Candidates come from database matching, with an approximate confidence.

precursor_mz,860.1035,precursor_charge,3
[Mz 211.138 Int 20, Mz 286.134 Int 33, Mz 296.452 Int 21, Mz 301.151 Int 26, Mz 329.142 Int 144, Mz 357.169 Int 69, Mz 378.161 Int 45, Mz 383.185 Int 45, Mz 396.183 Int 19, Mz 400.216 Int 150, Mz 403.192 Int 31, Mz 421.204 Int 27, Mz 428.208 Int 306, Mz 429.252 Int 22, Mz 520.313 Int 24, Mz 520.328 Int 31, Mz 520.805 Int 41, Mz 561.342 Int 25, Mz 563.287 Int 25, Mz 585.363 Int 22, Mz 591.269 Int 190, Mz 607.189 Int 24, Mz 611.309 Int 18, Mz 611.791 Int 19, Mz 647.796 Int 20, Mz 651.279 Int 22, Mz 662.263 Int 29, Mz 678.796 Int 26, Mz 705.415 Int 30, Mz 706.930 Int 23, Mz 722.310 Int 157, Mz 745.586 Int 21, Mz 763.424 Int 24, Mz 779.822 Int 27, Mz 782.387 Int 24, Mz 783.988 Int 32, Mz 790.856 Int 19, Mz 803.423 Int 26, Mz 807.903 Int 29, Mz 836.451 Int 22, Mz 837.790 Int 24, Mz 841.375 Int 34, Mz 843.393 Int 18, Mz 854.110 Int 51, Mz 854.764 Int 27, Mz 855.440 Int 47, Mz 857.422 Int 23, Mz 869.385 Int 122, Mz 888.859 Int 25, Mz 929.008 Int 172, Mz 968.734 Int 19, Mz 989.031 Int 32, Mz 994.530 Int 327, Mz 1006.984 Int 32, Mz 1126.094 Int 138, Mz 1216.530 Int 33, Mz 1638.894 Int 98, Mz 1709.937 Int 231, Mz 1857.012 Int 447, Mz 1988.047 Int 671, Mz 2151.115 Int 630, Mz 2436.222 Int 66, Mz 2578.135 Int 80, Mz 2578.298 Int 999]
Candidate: AAADVYMFANDQLEPLIKAN[Deamidated]AIAK
How sure: tentative, 60%
Not ruled out: none found
Measured neutral mass: 2577.289 Da
Annotated peaks:
301.151	a4
329.142	b4
400.216	a5
428.208	b5
520.328	y10^2+
591.269	b6
705.415	y13^2+
722.310	b7
854.110	precursor-H2O^3+
869.385	b8
929.008	y17^2+
994.530	y18^2+
1638.894	y15
1709.937	y16
1857.012	y17
1988.047	y18
2151.115	y19
2436.222	y22
2578.298	precursor

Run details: Protein digestion was performed with trypsin.